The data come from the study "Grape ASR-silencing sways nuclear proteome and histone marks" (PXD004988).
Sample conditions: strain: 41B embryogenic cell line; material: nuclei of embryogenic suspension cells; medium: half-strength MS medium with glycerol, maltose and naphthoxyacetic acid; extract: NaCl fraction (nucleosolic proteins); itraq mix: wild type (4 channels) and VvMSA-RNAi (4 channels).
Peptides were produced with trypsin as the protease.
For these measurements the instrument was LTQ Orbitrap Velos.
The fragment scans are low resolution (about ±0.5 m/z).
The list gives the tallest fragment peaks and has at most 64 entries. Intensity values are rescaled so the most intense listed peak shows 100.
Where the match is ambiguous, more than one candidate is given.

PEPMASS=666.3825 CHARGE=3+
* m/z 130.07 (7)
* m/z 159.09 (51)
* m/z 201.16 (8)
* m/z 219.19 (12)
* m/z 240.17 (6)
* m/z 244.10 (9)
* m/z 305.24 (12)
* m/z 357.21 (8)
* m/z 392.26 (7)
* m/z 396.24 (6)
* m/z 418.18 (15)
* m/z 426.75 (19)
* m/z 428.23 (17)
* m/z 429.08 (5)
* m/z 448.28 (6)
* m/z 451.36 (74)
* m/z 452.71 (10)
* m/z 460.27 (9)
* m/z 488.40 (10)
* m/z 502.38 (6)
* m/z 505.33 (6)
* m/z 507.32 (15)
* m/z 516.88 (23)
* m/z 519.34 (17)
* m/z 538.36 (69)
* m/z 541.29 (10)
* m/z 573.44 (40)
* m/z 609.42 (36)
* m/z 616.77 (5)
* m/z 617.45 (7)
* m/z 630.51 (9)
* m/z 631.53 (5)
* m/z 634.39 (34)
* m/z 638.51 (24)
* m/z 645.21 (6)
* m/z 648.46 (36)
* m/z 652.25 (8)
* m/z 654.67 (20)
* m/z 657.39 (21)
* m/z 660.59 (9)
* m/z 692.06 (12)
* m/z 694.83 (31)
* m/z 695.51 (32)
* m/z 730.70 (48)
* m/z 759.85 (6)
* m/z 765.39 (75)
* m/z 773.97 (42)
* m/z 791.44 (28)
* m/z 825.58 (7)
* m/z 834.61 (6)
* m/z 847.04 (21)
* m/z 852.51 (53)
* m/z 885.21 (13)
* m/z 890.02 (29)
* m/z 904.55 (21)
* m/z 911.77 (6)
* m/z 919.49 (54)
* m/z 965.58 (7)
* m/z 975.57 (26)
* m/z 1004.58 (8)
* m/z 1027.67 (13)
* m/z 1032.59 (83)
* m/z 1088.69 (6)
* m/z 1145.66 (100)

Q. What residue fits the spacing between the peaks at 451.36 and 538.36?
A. Spacing 87.00 -> serine (S), residue mass 87.03.

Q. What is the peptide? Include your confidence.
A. [+304.2054]-SIEMPGLLWGASK[+304.2054]
Posterior probability: 99%

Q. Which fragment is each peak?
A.
* 451.36 = y(1)
* 538.36 = y(2)
* 609.42 = y(3)
* 305.24 = y(3)++
* 852.51 = y(5)
* 426.75 = y(5)++
* 965.58 = y(6)
* 616.77 = y(9)++
* 392.26 = b(1)
* 505.33 = b(2)
* 634.39 = b(3)
* 765.39 = b(4)
* 919.49 = b(6)
* 460.27 = b(6)++
* 1032.59 = b(7)
* 516.88 = b(7)++
* 1145.66 = b(8)
* 573.44 = b(8)++
* 694.83 = b(10)++
* 730.70 = b(11)++
* 773.97 = b(12)++
* 648.46 = y(4)-H2O
* 657.39 = b(9)-H2O++
* 660.59 = p-H2O+++
* 159.09 = imm(W)

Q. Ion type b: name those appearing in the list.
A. b1, b2, b3, b4, b6, b7, b8, b10, b11 and b12.

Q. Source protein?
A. Translation elongation factor EF1B beta/delta subunit guanine nucleotide exchange domain-containing protein (VitviT2T_008774, A0ABY9C2U5), residues 162 to 174.

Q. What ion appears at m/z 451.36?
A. Ion: y(1). m/z: 451.36. Corresponds to the last residue (K), charge 1+.